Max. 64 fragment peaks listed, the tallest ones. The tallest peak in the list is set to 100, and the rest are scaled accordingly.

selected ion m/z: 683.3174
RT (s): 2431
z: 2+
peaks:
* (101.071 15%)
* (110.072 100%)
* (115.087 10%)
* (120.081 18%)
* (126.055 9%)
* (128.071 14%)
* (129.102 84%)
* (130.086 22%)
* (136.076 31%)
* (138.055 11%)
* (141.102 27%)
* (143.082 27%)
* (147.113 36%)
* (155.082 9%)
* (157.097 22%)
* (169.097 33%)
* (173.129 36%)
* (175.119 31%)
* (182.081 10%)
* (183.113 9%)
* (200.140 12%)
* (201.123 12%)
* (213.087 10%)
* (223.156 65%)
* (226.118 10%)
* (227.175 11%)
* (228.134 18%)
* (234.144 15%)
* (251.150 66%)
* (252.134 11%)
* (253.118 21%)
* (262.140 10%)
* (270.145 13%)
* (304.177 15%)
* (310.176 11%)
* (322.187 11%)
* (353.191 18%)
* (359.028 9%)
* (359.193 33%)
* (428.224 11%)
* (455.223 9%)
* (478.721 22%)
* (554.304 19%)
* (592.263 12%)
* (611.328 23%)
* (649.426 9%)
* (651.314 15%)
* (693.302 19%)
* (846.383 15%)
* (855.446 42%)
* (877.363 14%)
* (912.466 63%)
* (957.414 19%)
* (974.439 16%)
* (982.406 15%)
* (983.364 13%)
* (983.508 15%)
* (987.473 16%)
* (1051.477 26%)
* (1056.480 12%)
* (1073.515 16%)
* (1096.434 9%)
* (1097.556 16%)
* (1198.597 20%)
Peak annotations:
y_1 +K: 147.113
y_2 +D: 262.140
y_3 +P: 359.193
b_2 +HL: 251.150
b_3 +A: 322.187
y_1-18: 129.102
y_1-17: 130.086
y_9-64: 1051.477
b_3-18: 304.177
a_2: 223.156
prec-64^2+: 651.314
H immonium: 110.072
Y immonium: 136.076
Top candidate: HLALDM[Oxidation]YM[Oxidation]PDK
Est. probability: 90%
Competing matches: none
Modified residues: oxidation on M6 and oxidation on M8
Formula: C59H92N14O19S2
Theoretical neutral mass: 1364.6105 Da
Precursor error: +7.2 ppm
Explained intensity: 37%
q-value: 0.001
Protein: Large ribosomal subunit protein uL6 (RpL9, P50882)
Location: 40-50
Protein's organism: Drosophila melanogaster
Order not fixed by the main ion series: H1-L2, L4-M8

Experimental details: In terms of species, the sample is from Drosophila melanogaster. Peptides were produced with trypsin as the protease. The fragmentation method was HCD, and the measurements were made on Q Exactive.